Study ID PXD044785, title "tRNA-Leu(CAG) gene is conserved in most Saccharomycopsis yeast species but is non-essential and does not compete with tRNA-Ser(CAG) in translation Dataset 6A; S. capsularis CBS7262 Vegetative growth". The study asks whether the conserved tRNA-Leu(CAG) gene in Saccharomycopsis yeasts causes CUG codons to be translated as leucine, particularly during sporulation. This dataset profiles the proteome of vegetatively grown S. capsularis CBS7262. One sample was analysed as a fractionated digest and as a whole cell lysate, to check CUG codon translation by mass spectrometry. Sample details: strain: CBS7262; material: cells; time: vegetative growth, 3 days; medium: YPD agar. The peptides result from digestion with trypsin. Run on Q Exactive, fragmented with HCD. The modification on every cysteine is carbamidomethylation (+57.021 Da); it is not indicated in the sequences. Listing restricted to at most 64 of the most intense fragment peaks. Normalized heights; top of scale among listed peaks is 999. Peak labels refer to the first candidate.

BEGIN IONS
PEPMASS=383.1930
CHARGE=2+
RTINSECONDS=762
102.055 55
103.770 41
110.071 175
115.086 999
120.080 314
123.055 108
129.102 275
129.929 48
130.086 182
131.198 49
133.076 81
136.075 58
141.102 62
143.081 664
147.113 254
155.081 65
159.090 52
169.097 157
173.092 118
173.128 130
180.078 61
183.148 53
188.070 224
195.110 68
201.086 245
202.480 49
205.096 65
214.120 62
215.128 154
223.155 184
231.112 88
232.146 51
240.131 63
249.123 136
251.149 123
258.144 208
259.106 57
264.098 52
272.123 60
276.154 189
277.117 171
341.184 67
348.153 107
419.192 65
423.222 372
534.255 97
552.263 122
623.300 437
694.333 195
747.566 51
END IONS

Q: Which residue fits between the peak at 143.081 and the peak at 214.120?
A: A difference of 71.039 is observed; it matches alanine (A), residue mass 71.037.

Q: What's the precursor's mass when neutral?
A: Applying (m/z − 1.00728) × 2 yields 764.371 Da.

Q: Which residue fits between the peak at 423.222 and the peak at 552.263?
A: Observed 129.041, residue mass 129.043, matched to glutamate (E).

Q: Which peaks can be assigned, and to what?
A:
y1 +K	147.113
y2 +E	276.154
y3 +F	423.222
y4 +E	552.263
y5 +A	623.300
y6 +A	694.333
b2 +AA	143.081
b3 +A	214.120
y1-H2O	129.102
y1-NH3	130.086
y2-H2O	258.144
y4-H2O	534.255
a2	115.086
internal AE-CO	173.092
internal AE	201.086
internal EF-CO	249.123
internal EF-H2O	259.106
internal AAE	272.123
internal EF	277.117
internal AEF	348.153
internal AAEF	419.192
imm. E	102.055
imm. F	120.080

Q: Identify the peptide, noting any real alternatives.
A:
1. AAAEFEK (0.99)

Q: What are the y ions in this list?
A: y1, y2, y3, y4, y5 and y6.

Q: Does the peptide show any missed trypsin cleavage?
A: Count: 0.

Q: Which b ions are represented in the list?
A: b2 and b3.

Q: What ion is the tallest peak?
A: Identity of m/z 115.086: a2 - the first 2 residues (AA), charge 1+, minus CO.